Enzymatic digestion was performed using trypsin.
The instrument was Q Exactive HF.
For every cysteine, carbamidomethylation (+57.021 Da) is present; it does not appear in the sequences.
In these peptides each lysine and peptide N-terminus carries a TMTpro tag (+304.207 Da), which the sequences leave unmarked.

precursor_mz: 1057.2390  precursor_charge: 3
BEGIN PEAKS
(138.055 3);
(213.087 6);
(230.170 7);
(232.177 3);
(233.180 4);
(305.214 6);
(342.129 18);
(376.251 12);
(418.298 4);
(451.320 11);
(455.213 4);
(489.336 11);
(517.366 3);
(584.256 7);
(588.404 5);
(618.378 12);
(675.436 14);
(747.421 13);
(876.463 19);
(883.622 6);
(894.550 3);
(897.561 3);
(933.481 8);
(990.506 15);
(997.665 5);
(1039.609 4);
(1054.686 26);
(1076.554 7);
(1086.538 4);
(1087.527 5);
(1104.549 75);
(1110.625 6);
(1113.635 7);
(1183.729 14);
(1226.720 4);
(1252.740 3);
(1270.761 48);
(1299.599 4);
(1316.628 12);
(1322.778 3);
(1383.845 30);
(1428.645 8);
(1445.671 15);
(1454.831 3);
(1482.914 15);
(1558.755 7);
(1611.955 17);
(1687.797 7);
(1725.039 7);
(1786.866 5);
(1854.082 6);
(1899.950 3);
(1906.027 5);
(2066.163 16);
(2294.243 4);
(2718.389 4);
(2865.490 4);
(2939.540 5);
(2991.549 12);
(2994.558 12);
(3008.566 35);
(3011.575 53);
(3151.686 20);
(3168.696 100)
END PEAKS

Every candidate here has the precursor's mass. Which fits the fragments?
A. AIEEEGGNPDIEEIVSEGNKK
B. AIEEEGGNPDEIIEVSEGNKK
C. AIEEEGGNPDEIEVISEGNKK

C
b and y ion matches: 23 for A, 23 for B and 27 for C.

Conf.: 0.99
Annotated peaks:
451.32  y_1
883.62  y_2
997.67  y_3
1054.69  y_4
1183.73  y_5
1270.76  y_6
1383.85  y_7
1482.91  y_8
1611.96  y_9
1725.04  y_10
1854.08  y_11
2066.16  y_13
2294.24  y_16
376.25  b_1
489.34  b_2
618.38  b_3
747.42  b_4
876.46  b_5
933.48  b_6
990.51  b_7
1104.55  b_8
1316.63  b_10
1445.67  b_11
1558.76  b_12
1687.80  b_13
1786.87  b_14
1899.95  b_15
1252.74  y_6-H2O
1086.54  b_8-H2O
1087.53  b_8-NH3
1299.60  b_10-NH3
1428.65  b_11-NH3
1076.55  a_8
213.09  internal PD
342.13  internal PDE
455.21  internal PDEI
584.26  internal PDEIE
305.21  whole tag